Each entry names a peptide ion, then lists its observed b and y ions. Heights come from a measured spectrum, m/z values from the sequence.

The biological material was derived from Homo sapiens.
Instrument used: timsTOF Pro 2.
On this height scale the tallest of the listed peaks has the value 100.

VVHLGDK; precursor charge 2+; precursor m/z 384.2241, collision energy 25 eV
262.140 (I=50) y2+
319.161 (I=41) y3+
336.203 (I=82) b3+
432.245 (I=100) y4+
569.304 (I=41) y5+
668.373 (I=89) y6+

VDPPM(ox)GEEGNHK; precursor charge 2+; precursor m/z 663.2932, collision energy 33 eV
284.172 (I=23) y2+
312.155 (I=28) b3+
556.244 (I=100) b5+
584.279 (I=25) y5+
1014.431 (I=18) y9+

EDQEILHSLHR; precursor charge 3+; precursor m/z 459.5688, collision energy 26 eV
312.178 (I=6) y2+
325.180 (I=31) y5++
381.722 (I=40) y6++
425.262 (I=33) y3+
438.264 (I=43) y7++
502.785 (I=28) y8++
512.294 (I=100) y4+
566.815 (I=16) y9++
624.328 (I=19) y10++
649.353 (I=26) y5+
762.437 (I=34) y6+
875.521 (I=18) y7+

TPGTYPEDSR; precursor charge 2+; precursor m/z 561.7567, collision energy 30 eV
256.129 (I=45) b3+
262.151 (I=53) y2+
357.177 (I=45) b4+
377.178 (I=45) y3+
506.221 (I=46) y4+
520.240 (I=50) b5+
603.273 (I=100) y5+
766.337 (I=62) y6+
861.362 (I=22) b8+
867.384 (I=31) y7+
924.406 (I=68) y8+
1021.458 (I=35) y9+

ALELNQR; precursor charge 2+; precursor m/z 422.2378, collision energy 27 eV
303.178 (I=12) y2+
314.171 (I=10) b3+
417.220 (I=26) y3+
530.305 (I=67) y4+
659.347 (I=100) y5+
772.431 (I=6) y6+

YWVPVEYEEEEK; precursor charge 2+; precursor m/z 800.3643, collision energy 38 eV
350.150 (I=100) b2+
405.198 (I=18) y3+
449.218 (I=53) b3+
534.241 (I=10) y4+
663.283 (I=16) y5+
774.382 (I=12) b6+
826.346 (I=5) y6+
955.389 (I=11) y7+
1054.458 (I=15) y8+
1151.510 (I=45) y9+

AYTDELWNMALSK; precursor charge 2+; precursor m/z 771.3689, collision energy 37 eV
234.145 (I=79) y2+
336.155 (I=15) b3+
347.229 (I=74) y3+
418.266 (I=18) y4+
451.182 (I=39) b4+
549.307 (I=100) y5+
580.225 (I=70) b5+
663.349 (I=53) y6+
693.309 (I=36) b6+
849.429 (I=79) y7+
962.513 (I=56) y8+
1307.630 (I=15) y11+
1308.593 (I=21) b11+

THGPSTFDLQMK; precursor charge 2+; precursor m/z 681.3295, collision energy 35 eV
239.114 (I=100) b2+
278.153 (I=69) y2+
296.135 (I=89) b3+
406.212 (I=24) y3+
519.296 (I=59) y4+
581.268 (I=27) b6+
634.323 (I=47) y5+
728.336 (I=15) b7+
781.391 (I=45) y6+
843.363 (I=24) b8+
882.439 (I=53) y7+
956.447 (I=12) b9+
1066.524 (I=12) y9+
1084.506 (I=11) b10+
1123.545 (I=47) y10+
1215.546 (I=34) b11+

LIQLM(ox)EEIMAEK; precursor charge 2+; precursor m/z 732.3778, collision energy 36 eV
227.175 (I=13) b2+
276.155 (I=100) y2+
347.193 (I=36) y3+
355.234 (I=72) b3+
468.318 (I=13) b4+
478.233 (I=31) y4+
591.317 (I=13) y5+
615.353 (I=28) b5+
720.360 (I=31) y6+
744.396 (I=15) b6+
849.402 (I=52) y7+
873.439 (I=17) b7+
986.523 (I=45) b8+
996.438 (I=60) y8+
1109.522 (I=43) y9+
1117.563 (I=27) b9+
1237.580 (I=31) y10+

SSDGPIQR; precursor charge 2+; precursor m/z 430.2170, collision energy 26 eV
290.098 (I=54) b3+
303.178 (I=59) y2+
416.262 (I=40) y3+
513.314 (I=33) y4+
570.336 (I=76) y5+
685.315 (I=39) b7+
685.363 (I=100) y6+
772.395 (I=8) y7+

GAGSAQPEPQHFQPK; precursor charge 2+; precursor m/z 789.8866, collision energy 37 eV
244.166 (I=100) y2+
273.119 (I=100) b4+
344.156 (I=23) b5+
472.215 (I=36) b6+
519.293 (I=12) y4+
569.268 (I=12) b7+
656.352 (I=54) y5+
698.310 (I=34) b8+
784.410 (I=57) y6+
881.463 (I=33) y7+
923.422 (I=26) b10+
1107.558 (I=49) y9+
1335.608 (I=21) b13+

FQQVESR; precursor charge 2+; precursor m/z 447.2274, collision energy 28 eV
262.151 (I=16) y2+
276.134 (I=22) b2+
391.194 (I=54) y3+
404.193 (I=18) b3+
490.262 (I=99) y4+
503.261 (I=10) b4+
618.321 (I=100) y5+
746.379 (I=21) y6+